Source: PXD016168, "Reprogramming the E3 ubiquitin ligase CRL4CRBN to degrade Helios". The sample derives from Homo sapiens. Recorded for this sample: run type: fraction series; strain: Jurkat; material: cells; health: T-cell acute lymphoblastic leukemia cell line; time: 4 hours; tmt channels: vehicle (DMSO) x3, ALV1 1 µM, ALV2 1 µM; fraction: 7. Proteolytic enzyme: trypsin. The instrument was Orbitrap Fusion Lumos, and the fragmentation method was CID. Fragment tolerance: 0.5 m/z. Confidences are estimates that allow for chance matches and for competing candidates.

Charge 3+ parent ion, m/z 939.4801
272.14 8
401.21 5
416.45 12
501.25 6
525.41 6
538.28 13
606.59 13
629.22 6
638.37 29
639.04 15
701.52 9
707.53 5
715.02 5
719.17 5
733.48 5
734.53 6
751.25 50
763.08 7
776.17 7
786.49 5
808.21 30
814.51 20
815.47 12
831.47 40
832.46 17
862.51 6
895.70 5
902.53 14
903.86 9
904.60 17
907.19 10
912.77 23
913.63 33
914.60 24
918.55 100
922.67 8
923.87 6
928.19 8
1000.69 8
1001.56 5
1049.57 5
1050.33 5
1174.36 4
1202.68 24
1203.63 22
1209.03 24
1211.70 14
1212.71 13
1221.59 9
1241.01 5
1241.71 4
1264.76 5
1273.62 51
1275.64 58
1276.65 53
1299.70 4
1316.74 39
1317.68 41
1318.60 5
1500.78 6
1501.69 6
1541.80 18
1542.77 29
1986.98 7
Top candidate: (+229.16)-VVSWLVSSDNPQPEM(+15.99)APPVHEPR 99%
Modifications: a TMT 6/10/11-plex tag on the N-terminus and oxidation on M15
Molecular formula: C122[13C]4H195N32[15N]O38S
Theoretical neutral mass: 2815.4166 Da
Mass error: +0.7 ppm
Bonds covered: 15 of 22
Source protein: Segment polarity protein dishevelled homolog DVL-2 (DVL2, O14641)
Residues: 85-107
Neutral mass: 2815.418 Da
Order not shown by the fragments: V1-W4, S8-D9, P13-E14, P18-V19, P22-R23
Identified fragments:
y2+ 272.14
y3+ 401.21
y7++ 416.45
y9++ 525.41
y4+ 538.28
y16+++ 606.59
y11++ 638.37
b4+ 701.52
b11++ 707.53
y6+ 734.53
y13++ 751.25
a5+ 786.49
y14++ 808.21
b5+ 814.51
b5+ M+1 815.47
y7+ 831.47
y7+ M+1 832.46
b6-H2O+ 895.70
y8+ 902.53
b6+ 913.63
b6+ M+1 914.60
b7+ 1000.69
b7+ M+1 1001.56
y9+ 1049.57
b9+ 1202.68
b9+ M+1 1203.63
b20++ 1209.03
b21++ 1273.62
y11+ 1275.64
y11+ M+1 1276.65
b10-NH3+ 1299.70
b10+ 1316.74
y13+ 1500.78
y13+ M+1 1501.69
b12+ 1541.80